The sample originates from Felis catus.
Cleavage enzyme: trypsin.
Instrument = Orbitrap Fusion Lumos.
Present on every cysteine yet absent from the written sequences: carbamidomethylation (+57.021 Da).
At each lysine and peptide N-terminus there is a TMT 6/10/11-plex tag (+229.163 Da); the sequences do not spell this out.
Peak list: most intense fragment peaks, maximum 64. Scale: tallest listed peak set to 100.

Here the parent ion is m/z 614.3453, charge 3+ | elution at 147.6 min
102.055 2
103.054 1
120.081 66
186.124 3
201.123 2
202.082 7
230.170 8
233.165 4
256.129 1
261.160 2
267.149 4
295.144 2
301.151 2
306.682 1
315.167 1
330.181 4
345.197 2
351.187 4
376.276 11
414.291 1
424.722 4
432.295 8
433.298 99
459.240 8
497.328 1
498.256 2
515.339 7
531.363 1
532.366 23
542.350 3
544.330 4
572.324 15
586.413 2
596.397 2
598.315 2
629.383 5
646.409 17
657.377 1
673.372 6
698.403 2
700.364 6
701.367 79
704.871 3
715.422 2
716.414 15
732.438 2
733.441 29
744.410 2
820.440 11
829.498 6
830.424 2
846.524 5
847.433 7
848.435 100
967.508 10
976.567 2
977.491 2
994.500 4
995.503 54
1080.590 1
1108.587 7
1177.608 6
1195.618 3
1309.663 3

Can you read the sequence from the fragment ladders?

Given a precursor m/z of 614.3453 and a charge of 3+, the neutral mass equals 1840.014 Da.

The y series goes from the C-terminus, and its starting value is water plus a proton (19.018):
y1 376.276: +357.258 = K(+229.16)
y2 433.298: +57.022 = G
y3 532.366: +99.068 = V
y4 646.409: +114.043 = N
y5 733.441: +87.032 = S
y6 846.524: +113.083 = L/I
What is left from the last y ion to MH+: 994.50 = an open gap

We read the b series from the N-terminus, starting from a proton (1.007):
b1 345.197: +344.190 = D with the terminal +229.16
b2 459.240: +114.043 = N
b3 572.324: +113.084 = L/I
b4 701.367: +129.043 = E
b5 848.435: +147.068 = F
b6 995.503: +147.068 = F
b7 1108.587: +113.084 = L/I
b8 1195.618: +87.031 = S
b9 1309.663: +114.045 = N
Beyond the last b ion, up to the whole peptide (MH+, less water): 513.35 = a gap consistent with K(+229.16) + R

The matched sequence, DNLEFFLSNVGK, has a theoretical mass of 1840.014 Da. The masses do not tell L from I, so that choice is not read from the ladders.

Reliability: secure
Assigned peaks:
102.055 → immonium E
120.081 → immonium F
201.123 → internal-LS
202.082 → internal-SN
230.170 → intact tag
233.165 → internal-FL-CO
261.160 → internal-FL
267.149 → internal-FF-CO
295.144 → internal-FF
301.151 → internal-SNV
315.167 → internal-LSN
345.197 → b1
376.276 → y1
433.298 → y2
459.240 → b2
515.339 → y3-NH3
532.366 → y3
544.330 → a3
572.324 → b3
629.383 → y4-NH3
646.409 → y4
673.372 → a4
701.367 → b4
716.414 → y5-NH3
733.441 → y5
820.440 → a5
829.498 → y6-NH3
830.424 → b5-H2O
846.524 → y6
848.435 → b5
967.508 → a6
976.567 → y7-NH3
977.491 → b6-H2O
995.503 → b6
1080.590 → a7
1108.587 → b7
1177.608 → b8-H2O
1195.618 → b8
1309.663 → b9